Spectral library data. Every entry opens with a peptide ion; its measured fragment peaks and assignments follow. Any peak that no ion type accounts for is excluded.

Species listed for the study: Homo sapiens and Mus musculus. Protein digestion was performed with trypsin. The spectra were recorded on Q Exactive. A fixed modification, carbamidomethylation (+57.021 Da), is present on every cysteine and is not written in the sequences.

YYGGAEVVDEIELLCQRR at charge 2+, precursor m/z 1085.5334
175.12;36.3 y1|186.09;4.3 internal GGA|201.09;4.6 internal AE|
299.14;15.5 a2|315.13;7.3 internal GGAE|327.13;5.4 b2|
349.15;6.8 internal YGGA|357.18;3.1 internal GAEV|459.28;4.1 y3|
484.22;4.9 a5|512.21;4.5 b5|599.82;4.0 y9-H2O(2+)|
600.32;4.2 y9-NH3(2+)|602.28;12.6 y4-NH3|608.83;100.0 y9(2+)|
613.26;4.5 a6|619.31;5.5 y4|623.24;3.3 b6-H2O|
641.26;12.4 b6|666.34;7.7 y10(2+)|712.33;6.2 a7|
715.37;9.3 y5-NH3|732.39;3.5 y5|740.32;12.2 b7|
765.41;22.7 y12(2+)|828.45;7.3 y6-NH3|829.92;2.8 y13(2+)|
839.39;6.8 b8|845.47;17.2 y6|865.45;4.2 y14(2+)|
893.97;4.9 y15(2+)|894.46;8.5 y15(2+) isotope|922.47;20.0 y16(2+)|
954.42;20.8 b9|957.49;12.5 y7-NH3|1004.00;6.0 y17(2+)|
1070.58;7.7 y8-NH3|1076.53;14.5 precursor-H2O(2+)|1077.02;37.2 precursor-NH3(2+)|
1083.47;4.8 b10|1196.55;4.0 b11|1198.64;3.4 y9-H2O|
1199.63;9.2 y9-NH3|1216.64;31.3 y9|1314.65;22.0 y10-NH3|
1325.60;4.6 b12|1331.69;6.9 y10|1413.71;22.8 y11-NH3|
1430.75;6.2 y11|1512.79;9.1 y12-NH3|1641.83;6.2 y13-NH3|
1826.90;4.3 y16-NH3|1995.96;9.4 b17|1996.94;13.4 b17 isotope
ID confidence: confident

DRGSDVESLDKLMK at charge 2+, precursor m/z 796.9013
129.10;100.0 y1-H2O|130.09;7.8 y1-NH3|147.11;30.4 y1|
244.13;15.0 internal DK|255.11;8.2 b2-NH3|260.14;8.7 y2-H2O|
278.15;52.1 y2|391.23;30.3 y3|519.33;22.3 y4|
531.21;33.2 b5|630.28;8.0 b6|649.32;53.1 b12-H2O(2+)|
658.33;87.0 b12(2+)|723.85;40.2 b13(2+)|739.39;40.1 y13(2+)|
759.33;18.4 b7|787.89;46.1 precursor-H2O(2+)|788.39;55.1 precursor-NH3(2+)|
846.35;10.5 b8|959.44;29.2 b9|1062.58;13.4 y9|
1074.47;75.4 b10|1202.56;35.1 b11|1287.65;8.3 a12|
1315.66;19.7 b12|1321.65;8.9 y12
ID confidence: confident

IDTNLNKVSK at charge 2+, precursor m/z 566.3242
84.08;43.9 immonium K-NH3|86.10;100.0 immonium L/I|129.10;52.8 y1-H2O|
130.09;13.6 y1-NH3|147.11;31.1 y1|201.12;18.0 a2|
217.08;4.3 internal DT|229.12;23.3 b2|234.14;14.6 y2|
243.15;6.2 internal NK|452.26;21.5 y8(2+)|500.78;7.1 y9-H2O(2+)|
509.78;6.8 y9(2+)|557.30;13.7 b5|575.35;11.6 y5|
688.44;6.0 y6|802.47;6.3 y7|903.52;14.4 y8|
1018.55;19.6 y9
ID confidence: confident